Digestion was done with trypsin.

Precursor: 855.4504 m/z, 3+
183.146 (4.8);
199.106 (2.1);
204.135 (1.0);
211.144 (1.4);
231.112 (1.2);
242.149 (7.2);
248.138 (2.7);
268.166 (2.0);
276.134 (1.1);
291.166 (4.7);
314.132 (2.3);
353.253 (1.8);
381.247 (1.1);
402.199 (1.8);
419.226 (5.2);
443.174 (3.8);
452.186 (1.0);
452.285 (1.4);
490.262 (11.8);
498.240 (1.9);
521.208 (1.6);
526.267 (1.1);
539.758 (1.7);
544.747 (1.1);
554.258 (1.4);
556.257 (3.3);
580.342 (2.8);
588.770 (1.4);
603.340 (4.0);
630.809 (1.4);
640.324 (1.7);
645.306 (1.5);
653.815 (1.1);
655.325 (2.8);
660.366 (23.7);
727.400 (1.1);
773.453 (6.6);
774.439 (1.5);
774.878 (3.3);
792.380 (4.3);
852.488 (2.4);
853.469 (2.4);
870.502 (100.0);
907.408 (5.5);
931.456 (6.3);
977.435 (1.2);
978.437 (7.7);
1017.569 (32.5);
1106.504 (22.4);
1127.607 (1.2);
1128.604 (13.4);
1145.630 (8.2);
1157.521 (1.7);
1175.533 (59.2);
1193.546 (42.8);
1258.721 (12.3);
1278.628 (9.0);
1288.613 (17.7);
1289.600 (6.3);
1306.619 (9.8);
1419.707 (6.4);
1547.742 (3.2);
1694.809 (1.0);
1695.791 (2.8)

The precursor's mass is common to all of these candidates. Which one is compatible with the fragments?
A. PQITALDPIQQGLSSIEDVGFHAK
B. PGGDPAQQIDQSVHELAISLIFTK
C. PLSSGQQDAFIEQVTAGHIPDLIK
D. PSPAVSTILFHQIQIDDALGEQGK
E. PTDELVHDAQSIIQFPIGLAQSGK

Candidate E.

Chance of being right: 0.99
Labelled peaks:
199.106: b2
204.135: y2
211.144: internal PI
242.149: internal IQ
248.138: internal QF-CO
268.166: internal PIG
276.134: internal QF
291.166: y3
314.132: b3
381.247: internal PIGL
402.199: y4-NH3
419.226: y4
443.174: b4
452.186: internal HDAQ
452.285: internal PIGLA
490.262: y5
544.747: b10-H2O(2+)
556.257: b5
580.342: internal PIGLAQ
588.770: b11-NH3(2+)
603.340: y6
645.306: b12-NH3(2+)
653.815: b12(2+)
655.325: b6
660.366: y7
773.453: y8
792.380: b7
852.488: y9-H2O
853.469: y9-NH3
870.502: y9
907.408: b8
978.437: b9
1017.569: y10
1106.504: b10
1127.607: y11-H2O
1128.604: y11-NH3
1145.630: y11
1175.533: b11-H2O
1193.546: b11
1258.721: y12
1278.628: a12
1288.613: b12-H2O
1289.600: b12-NH3
1306.619: b12
1419.707: b13
1547.742: b14
1694.809: b15